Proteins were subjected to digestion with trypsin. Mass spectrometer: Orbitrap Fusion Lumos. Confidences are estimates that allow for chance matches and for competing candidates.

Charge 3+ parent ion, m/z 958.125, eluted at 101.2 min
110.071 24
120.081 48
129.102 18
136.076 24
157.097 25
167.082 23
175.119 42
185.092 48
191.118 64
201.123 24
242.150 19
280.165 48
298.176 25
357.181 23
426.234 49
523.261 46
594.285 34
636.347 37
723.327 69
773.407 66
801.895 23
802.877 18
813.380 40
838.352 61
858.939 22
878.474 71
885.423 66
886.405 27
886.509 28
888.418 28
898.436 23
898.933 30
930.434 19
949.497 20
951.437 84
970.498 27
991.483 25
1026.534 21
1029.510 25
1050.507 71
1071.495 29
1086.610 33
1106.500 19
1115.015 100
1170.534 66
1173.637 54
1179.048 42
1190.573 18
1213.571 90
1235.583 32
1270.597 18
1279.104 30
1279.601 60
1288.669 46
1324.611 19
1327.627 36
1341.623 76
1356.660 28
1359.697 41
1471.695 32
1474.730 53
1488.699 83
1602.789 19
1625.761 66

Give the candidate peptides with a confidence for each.
AFPSLQSC(cam)SVAVHFQYVIDESSGTSR (almost certain, 99%)

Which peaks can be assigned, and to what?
{"175.12": "y1", "594.29": "y6", "723.33": "y7", "838.35": "y8", "951.44": "y9", "1050.51": "y10", "1213.57": "y11", "1341.62": "y12", "1488.70": "y13", "1625.76": "y14", "813.38": "y14++", "898.44": "y16++", "991.48": "y18++", "1071.50": "y19++", "1115.02": "y20++", "1179.05": "y21++", "1235.58": "y22++", "1279.10": "y23++", "1327.63": "y24++", "885.42": "y24+++", "1324.61": "y12-NH3", "1106.50": "y20-NH3++", "1170.53": "y21-NH3++", "1270.60": "y23-NH3++", "191.12": "a2", "157.10": "int PS-CO", "167.08": "int PS-H2O", "185.09": "int PS", "201.12": "int SL", "242.15": "int LQ", "280.17": "int PSL-H2O", "298.18": "int PSL", "426.23": "int PSLQ", "110.07": "imm H", "120.08": "imm F", "136.08": "imm Y", "898.93": "y16++ M+1", "1279.60": "y23++ M+1"}